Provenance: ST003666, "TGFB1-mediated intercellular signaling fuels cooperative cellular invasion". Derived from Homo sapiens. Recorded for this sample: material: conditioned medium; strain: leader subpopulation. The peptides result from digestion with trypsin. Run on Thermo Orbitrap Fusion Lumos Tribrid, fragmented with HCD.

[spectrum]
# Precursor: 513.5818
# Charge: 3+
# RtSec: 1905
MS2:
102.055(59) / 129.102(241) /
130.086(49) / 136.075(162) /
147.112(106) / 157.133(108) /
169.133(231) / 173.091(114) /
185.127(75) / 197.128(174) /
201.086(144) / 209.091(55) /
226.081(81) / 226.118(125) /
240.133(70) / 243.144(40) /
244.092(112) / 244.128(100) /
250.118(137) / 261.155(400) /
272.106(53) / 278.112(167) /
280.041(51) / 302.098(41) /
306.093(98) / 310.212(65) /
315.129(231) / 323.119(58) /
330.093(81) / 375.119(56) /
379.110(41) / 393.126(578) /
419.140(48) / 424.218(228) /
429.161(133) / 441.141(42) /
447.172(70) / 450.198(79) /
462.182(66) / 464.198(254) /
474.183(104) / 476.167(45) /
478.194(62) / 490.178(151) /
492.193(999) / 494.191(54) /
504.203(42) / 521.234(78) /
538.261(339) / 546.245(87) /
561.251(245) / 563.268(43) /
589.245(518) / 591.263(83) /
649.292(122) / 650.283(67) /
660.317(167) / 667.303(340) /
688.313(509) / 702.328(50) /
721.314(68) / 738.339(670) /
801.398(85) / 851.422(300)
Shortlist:
- C[+119.0041]GLVPVLAENYNK - 0.85
- something unlisted - 0.15
Modifications: cysteinylation on C1
Theoretical neutral mass: 1537.7269 Da
Precursor mass error: -2.2 ppm
Intensity explained: 83%
Bonds covered: 11 of 12
Precursor neutral mass: 1537.724 Da
Residues the ladder does not order: C1-G2
Explained peaks: 147.112 is y1 +K, 261.155 is y2 +N, 424.218 is y3 +Y, 538.261 is y4 +N, 667.303 is y5 +E, 738.339 is y6 +A, 851.422 is y7 +L, 280.041 is b2 +C[+119.0041]G, 393.126 is b3 +L, 492.193 is b4 +V, 589.245 is b5 +P, 688.313 is b6 +V, 801.398 is b7 +L, 129.102 is y1-H2O, 130.086 is y1-NH3, 243.144 is y2-H2O, 244.128 is y2-NH3, 521.234 is y4-NH3, 649.292 is y5-H2O, 721.314 is y6-NH3, 474.183 is b4-H2O, 464.198 is a4, 561.251 is a5, 660.317 is a6, 157.133 is int(LA-CO), 169.133 is int(VP-CO), 173.091 is int(AE-CO), 185.127 is int(LA), 197.128 is int(VP), 201.086 is int(AE), 226.081 is int(EN-H2O), 244.092 is int(EN), 250.118 is int(NY-CO), 278.112 is int(NY), 310.212 is int(LVP), 315.129 is int(AEN), 478.194 is int(AENY), 102.055 is E immonium, 136.075 is Y immonium